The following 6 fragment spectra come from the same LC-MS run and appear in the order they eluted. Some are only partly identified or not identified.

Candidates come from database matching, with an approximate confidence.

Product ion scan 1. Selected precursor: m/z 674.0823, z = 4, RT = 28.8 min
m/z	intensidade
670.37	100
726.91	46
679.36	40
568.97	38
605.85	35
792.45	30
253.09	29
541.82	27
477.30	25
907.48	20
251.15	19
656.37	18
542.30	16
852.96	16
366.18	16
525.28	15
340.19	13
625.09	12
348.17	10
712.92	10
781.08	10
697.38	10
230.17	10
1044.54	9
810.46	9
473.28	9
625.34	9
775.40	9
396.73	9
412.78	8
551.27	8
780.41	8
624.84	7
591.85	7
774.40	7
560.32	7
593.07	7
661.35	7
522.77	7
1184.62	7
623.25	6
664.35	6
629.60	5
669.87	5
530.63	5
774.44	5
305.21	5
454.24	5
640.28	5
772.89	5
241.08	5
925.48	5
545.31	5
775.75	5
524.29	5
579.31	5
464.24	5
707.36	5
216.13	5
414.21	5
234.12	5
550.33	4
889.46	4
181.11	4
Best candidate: unidentified
Neutral mass: 2692.300 Da

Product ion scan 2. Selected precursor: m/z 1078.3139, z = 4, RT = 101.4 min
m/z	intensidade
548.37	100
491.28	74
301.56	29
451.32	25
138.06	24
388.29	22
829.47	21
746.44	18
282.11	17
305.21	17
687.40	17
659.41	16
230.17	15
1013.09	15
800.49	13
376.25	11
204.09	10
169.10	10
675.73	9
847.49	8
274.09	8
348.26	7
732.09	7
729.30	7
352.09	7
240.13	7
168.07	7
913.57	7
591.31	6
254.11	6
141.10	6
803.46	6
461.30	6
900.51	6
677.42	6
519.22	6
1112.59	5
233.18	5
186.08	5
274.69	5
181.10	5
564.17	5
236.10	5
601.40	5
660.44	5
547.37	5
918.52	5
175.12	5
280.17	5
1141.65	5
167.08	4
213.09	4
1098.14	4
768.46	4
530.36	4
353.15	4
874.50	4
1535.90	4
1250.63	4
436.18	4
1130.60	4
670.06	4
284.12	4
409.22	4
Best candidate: [TMTpro]-ADPVLLNNHSNLK[TMTpro]PAPTVPAAPSS[Phospho]PDATS[Phospho]EPK[TMTpro] at M+2 (confidence 55%) or [TMTpro]-ADPVLLNNHSNLK[TMTpro]PAPTVPAAPS[Phospho]SPDATS[Phospho]EPK[TMTpro] at M+2 (confidence 15%) or [TMTpro]-ADPVLLNNHSNLK[TMTpro]PAPT[Phospho]VPAAPSSPDATS[Phospho]EPK[TMTpro] at M+2 (confidence 10%) or something unlisted (confidence 20%)
Neutral mass: 4309.226 Da (M+2 peak)
Interpreted peaks (first sequence):
PA-28 internal	141.10
PA internal	169.10
DP internal	213.09
PAA internal	240.13
y2^2	274.69
PDA internal	284.12
tag ion	305.21
a1	348.26
PSS[Phospho] internal	352.09
b1	376.25
y1	451.32
b2	491.28
y2-18	530.36
y2	548.37
PSS[Phospho]PD internal	564.17
K[TMTpro]PA internal	601.40
y3-18	659.41
NLK[TMTpro] internal	660.44
b13^3	675.73
y3	677.42
b4	687.40
y4-98	746.44
b5	800.49
y5-98	847.49
b6	913.57
y6-98	918.52
b13^2	1013.09
y8-98	1130.60
b8	1141.65

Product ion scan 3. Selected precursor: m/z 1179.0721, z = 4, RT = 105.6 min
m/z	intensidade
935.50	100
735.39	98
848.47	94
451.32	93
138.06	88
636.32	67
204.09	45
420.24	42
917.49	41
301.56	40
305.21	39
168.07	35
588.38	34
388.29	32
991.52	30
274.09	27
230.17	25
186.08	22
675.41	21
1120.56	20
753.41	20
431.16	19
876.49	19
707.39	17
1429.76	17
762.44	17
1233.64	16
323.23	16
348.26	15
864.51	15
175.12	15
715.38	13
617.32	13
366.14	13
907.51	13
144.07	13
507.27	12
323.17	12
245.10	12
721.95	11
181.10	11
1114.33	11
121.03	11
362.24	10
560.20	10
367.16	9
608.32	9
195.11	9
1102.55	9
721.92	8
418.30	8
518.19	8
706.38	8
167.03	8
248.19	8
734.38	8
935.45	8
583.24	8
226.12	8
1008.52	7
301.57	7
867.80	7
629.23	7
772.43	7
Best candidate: [TMTpro]-DSEVLSPM[Oxidation]ADES[Phospho]LAVSHK[TMTpro]DSLEAS[Phospho]PVLEDNSSHK[TMTpro] at M+1 (confidence 30%) or [TMTpro]-DSEVLSPM[Oxidation]ADESLAVS[Phospho]HK[TMTpro]DSLEAS[Phospho]PVLEDNSSHK[TMTpro] at M+1 (confidence 20%) or [TMTpro]-DSEVLSPM[Oxidation]ADESLAVSHK[TMTpro]DS[Phospho]LEAS[Phospho]PVLEDNSSHK[TMTpro] at M+1 (confidence 20%) or [TMTpro]-DSEVLSPM[Oxidation]ADES[Phospho]LAVS[Phospho]HK[TMTpro]DSLEASPVLEDNSSHK[TMTpro] at M+1 (confidence 5%) or something unlisted (confidence 25%)
Neutral mass: 4712.259 Da (M+1 peak)
Interpreted peaks (first sequence):
PM[Oxidation] internal	245.10
tag ion	305.21
b1	420.24
PM[Oxidation]AD internal	431.16
y1	451.32
b2	507.27
PM[Oxidation]ADE internal	560.20
y2	588.38
a3	608.32
y8^2	617.32
b3	636.32
y3	675.41
y10-18^2	706.38
a4	707.39
y10^2	715.38
b4	735.39
y4	762.44
SHK[TMTpro]D internal	772.43
b5	848.47
y5	876.49
a6	907.51
b6-18	917.49
b6	935.50
y6	991.52
y7-18	1102.55
y7	1120.56
y8	1233.64
y10	1429.76

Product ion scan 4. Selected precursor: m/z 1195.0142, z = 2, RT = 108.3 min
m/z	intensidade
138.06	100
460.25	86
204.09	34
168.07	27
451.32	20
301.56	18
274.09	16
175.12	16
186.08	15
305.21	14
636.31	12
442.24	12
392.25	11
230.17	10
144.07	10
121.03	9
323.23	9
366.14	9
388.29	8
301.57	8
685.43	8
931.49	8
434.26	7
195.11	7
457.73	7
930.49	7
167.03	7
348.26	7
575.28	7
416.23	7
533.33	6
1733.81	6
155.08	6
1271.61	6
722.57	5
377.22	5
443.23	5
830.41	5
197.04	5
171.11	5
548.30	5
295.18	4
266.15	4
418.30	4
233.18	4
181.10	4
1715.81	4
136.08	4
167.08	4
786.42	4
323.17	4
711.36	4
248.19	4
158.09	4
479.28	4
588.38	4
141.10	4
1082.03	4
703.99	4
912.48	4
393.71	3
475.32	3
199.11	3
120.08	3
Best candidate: [TMTpro]-SSS[Phospho]YHVS[Phospho]MDLLEDPTSR at M+1 (confidence 85%) or something unlisted (confidence 15%)
Formula: C88[13C]7H153N23[15N]2O40P2S | Bond coverage: 6 of 16 | Neutral mass: 2388.014 Da (M+1 peak) | Residues the ladder does not order: S3-D9, L10-E12, P14-S16
Interpreted peaks:
imm(Y)	136.08
y1-17	158.09
y1	175.12
tag ion	305.21
b1	392.25
y4-18	442.24
y4-17	443.23
y4	460.25
b2	479.28
b3-98	548.30
y5	575.28
b4-98	711.36
y8-18	912.48
y8	930.49
y8 13C	931.49

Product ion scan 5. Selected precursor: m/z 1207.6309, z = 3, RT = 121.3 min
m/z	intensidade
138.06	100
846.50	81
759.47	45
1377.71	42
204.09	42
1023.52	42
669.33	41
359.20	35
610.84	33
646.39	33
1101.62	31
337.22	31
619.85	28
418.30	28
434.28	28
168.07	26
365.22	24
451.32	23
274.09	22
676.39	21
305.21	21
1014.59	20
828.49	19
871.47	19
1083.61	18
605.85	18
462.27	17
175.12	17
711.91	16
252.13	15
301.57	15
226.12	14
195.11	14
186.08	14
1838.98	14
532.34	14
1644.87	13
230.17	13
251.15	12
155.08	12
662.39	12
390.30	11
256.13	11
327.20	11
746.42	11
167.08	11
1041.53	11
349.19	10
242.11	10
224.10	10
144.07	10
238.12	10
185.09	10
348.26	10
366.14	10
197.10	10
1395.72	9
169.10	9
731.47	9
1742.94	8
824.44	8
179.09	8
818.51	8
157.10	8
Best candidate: [TMTpro]-LNNLSPASHLASSSPPPGLPSGLPSGLPSGS[Phospho]PSR at M+1 (confidence 75%) or [TMTpro]-LNNLSPASHLASSSPPPGLPSGLPSGLPS[Phospho]GSPSR at M+1 (confidence 10%)
Neutral mass: 3619.871 Da (M+1 peak)
Interpreted peaks (first sequence):
PG internal	155.08
SP-28 internal	157.10
SP-18 internal	167.08
PA internal	169.10
y1	175.12
SP internal	185.09
PP internal	195.11
PSG-18 internal	224.10
SPA-18 internal	238.12
PSG internal	242.11
HL internal	251.15
PPG internal	252.13
SPA internal	256.13
tag ion	305.21
PPPG internal	349.19
y3	359.20
PPGL internal	365.22
a1	390.30
b1	418.30
PPPGL internal	462.27
b2	532.34
b9-18^2	610.84
b9^2	619.85
b3	646.39
y7-98	669.33
b10^2	676.39
b11^2	711.91
a4	731.47
b12-18^2	746.42
b4	759.47
a5	818.51
b5-18	828.49
b5	846.50
y19-98^2	871.47
b7	1014.59
y11-98	1023.52
b8-18	1083.61
b8	1101.62
y15-98	1377.71
y18-98	1644.87
y20-98	1838.98

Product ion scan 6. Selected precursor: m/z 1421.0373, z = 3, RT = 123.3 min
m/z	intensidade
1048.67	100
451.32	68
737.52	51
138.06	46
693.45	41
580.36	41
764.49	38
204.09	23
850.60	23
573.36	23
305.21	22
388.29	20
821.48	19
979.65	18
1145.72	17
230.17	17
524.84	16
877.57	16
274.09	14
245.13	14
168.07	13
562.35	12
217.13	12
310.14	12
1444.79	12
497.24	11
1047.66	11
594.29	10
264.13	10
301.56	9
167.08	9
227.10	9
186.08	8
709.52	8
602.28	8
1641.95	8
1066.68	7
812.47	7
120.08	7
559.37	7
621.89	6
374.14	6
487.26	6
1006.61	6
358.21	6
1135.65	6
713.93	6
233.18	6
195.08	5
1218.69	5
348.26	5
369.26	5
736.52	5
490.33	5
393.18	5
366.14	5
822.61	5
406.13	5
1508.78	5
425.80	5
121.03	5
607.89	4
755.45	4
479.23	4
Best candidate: [TMTpro]-K[TMTpro]LES[Phospho]PPPSTNPFLEDETT[Phospho]PEM[Oxidation]EELALEK[TMTpro] at M+1 (confidence 75%) or [TMTpro]-K[TMTpro]LES[Phospho]PPPSTNPFLEDET[Phospho]TPEM[Oxidation]EELALEK[TMTpro] at M+1 (confidence 25%)
Neutral mass: 4260.090 Da (M+1 peak)
Interpreted peaks (first sequence):
imm(F)	120.08
PF-28 internal	217.13
PE internal	227.10
PF internal	245.13
tag ion	305.21
PFL internal	358.21
b1^2	369.26
PEM[Oxidation] internal	374.14
EM[Oxidation]E internal	406.13
b2^2	425.80
y1	451.32
PFLE internal	487.26
b3^2	490.33
PPSTN internal	497.24
b4-98^2	524.84
y2-18	562.35
b5-98^2	573.36
y2	580.36
PPPSTN internal	594.29
PFLED internal	602.28
b6-98^2	621.89
y3	693.45
a1	709.52
b8-98^2	713.93
b1	737.52
y4	764.49
b10-98^2	821.48
a2	822.61
b2	850.60
y5	877.57
b3	979.65
y6	1006.61
b4-98	1048.67
y7	1135.65
b5-98	1145.72
y8-64	1218.69
y10-64	1444.79
y10	1508.78
b10-98	1641.95

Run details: The sample derives from Mus musculus. Experimental condition: material: brain. Peptides were produced with trypsin as the protease. Fragmentation by HCD; spectra measured on Q Exactive HF.